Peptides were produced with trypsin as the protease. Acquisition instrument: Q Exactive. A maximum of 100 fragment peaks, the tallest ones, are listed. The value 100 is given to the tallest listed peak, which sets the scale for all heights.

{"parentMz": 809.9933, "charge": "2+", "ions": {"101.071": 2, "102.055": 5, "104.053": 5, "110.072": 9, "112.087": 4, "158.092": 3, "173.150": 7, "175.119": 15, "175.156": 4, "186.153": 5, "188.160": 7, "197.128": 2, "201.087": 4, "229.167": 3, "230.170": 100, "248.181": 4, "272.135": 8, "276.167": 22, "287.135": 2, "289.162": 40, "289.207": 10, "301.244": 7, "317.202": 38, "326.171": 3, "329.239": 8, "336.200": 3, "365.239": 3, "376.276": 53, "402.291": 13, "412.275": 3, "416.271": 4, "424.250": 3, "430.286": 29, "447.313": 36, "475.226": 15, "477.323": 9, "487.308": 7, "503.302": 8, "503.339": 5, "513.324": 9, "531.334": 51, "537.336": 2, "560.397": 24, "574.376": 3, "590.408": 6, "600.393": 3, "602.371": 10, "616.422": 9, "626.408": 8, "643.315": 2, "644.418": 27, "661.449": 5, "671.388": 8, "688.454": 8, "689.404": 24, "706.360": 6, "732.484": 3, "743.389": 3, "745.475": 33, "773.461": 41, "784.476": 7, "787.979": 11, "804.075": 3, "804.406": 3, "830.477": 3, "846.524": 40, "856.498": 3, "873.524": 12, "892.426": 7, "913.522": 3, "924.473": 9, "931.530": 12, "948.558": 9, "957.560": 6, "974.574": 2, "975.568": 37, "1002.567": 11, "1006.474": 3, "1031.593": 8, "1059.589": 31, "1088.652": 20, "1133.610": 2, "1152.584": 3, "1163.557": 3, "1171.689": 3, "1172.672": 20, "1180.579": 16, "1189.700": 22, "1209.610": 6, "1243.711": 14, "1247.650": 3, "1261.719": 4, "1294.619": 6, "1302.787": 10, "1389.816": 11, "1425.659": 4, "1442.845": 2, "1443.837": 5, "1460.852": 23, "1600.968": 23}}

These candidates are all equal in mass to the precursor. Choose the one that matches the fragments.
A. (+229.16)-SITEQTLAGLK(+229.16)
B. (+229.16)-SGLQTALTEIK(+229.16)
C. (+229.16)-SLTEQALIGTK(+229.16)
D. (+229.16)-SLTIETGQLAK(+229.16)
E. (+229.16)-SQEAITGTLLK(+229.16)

D, i.e. (+229.16)-SLTIETGQLAK(+229.16). Series b and y, matched ions: 10 for A, 5 for B, 10 for C, 19 for D and 4 for E.

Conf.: 99%
Annotation: y1 at 376.276 | y2 at 447.313 | y3 at 560.397 | y4 at 688.454 | y5 at 745.475 | y6 at 846.524 | y7 at 975.568 | y8 at 1088.652 | y9 at 1189.700 | y10 at 1302.787 | b1 at 317.202 | b2 at 430.286 | b3 at 531.334 | b4 at 644.418 | b5 at 773.461 | b7 at 931.530 | b8 at 1059.589 | b9 at 1172.672 | b10 at 1243.711 | y7-H2O at 957.560 | y9-H2O at 1171.689 | b2-H2O at 412.275 | b3-H2O at 513.324 | b4-H2O at 626.408 | b6-H2O at 856.498 | b7-H2O at 913.522 | a1 at 289.207 | a2 at 402.291 | a3 at 503.339 | a4 at 616.422 | a8 at 1031.593 | internal TGQ at 287.135 | imm(Q) at 101.071 | imm(E) at 102.055 | whole tag at 230.170